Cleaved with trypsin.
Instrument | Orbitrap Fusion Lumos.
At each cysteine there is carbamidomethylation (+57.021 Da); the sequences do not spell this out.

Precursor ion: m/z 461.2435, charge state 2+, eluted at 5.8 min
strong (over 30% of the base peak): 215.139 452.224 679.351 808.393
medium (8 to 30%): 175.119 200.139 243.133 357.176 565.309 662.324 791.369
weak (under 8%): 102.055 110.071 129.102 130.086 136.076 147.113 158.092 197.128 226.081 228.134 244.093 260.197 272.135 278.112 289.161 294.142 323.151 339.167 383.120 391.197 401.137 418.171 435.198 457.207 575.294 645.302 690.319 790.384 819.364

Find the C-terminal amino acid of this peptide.
R = arginine.

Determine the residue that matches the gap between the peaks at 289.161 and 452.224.
Observed difference: 163.063. Matching residue: tyrosine (Y). Residue mass: 163.063.

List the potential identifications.
IENIYNR
Est. probability: 99%
Alternatives: none close

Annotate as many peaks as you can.
y1 175.119 | y2 289.161 | y3 452.224 | y4 565.309 | y5 679.351 | y6 808.393 | b2 243.133 | b3 357.176 | y1-NH3 158.092 | y2-NH3 272.135 | y3-NH3 435.198 | y5-NH3 662.324 | y6-H2O 790.384 | y6-NH3 791.369 | b3-H2O 339.167 | a2 215.139 | int. NI-CO 200.139 | int. EN-H2O 226.081 | int. NI 228.134 | int. EN 244.093 | int. YN 278.112 | int. NIY 391.197 | Imm-E 102.055 | Imm-Y 136.076

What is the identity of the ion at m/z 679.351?
m/z 679.351 is assigned as y5, that is, the last 5 residues (NIYNR), charge 1+.

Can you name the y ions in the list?
y1, y2, y3, y4, y5 and y6.

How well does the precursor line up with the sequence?
The error is +0.9 ppm relative to the theoretical m/z of 461.2431.

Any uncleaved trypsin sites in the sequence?
No, none.